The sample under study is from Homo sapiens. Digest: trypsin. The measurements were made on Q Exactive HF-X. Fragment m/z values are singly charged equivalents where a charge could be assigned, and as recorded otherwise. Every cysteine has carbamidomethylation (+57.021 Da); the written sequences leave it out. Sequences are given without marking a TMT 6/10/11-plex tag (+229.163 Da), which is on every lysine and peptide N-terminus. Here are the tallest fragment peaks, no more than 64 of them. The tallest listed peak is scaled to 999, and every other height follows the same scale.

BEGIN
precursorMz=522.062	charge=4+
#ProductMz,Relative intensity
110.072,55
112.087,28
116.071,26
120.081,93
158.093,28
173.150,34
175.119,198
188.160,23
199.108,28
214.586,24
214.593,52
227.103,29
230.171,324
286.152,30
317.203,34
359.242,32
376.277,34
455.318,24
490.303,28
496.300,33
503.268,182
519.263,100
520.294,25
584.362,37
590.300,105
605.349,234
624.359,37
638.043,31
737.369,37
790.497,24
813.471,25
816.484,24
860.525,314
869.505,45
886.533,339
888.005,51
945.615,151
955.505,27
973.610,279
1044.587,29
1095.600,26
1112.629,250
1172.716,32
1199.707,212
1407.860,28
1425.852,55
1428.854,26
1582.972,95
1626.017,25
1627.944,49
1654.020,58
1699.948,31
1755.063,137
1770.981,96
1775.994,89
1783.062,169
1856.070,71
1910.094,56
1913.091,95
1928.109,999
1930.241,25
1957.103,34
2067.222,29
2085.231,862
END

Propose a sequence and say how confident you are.
1. SADKIPEPKEQR - 0.99

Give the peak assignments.
175.119 (y1); 886.533 (y5); 1112.629 (y7); 1582.972 (y9); 317.203 (b1); 503.268 (b3); 860.525 (b4); 973.610 (b5); 1199.707 (b7); 1654.020 (b9); 1783.062 (b10); 158.093 (y1-NH3); 286.152 (y2-NH3); 869.505 (y5-NH3); 1095.600 (y7-NH3); 945.615 (a5); 1626.017 (a9); 1755.063 (a10); 2085.231 (prec); 584.362 (internal-EPK); 112.087 (immonium R-NH3); 230.171 (intact tag)

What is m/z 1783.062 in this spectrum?
That's b10 at m/z 1783.062, in other words the first 10 residues (SADKIPEPKE), charge 1+.

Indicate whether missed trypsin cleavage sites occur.
After K4 and K9; 2 in total.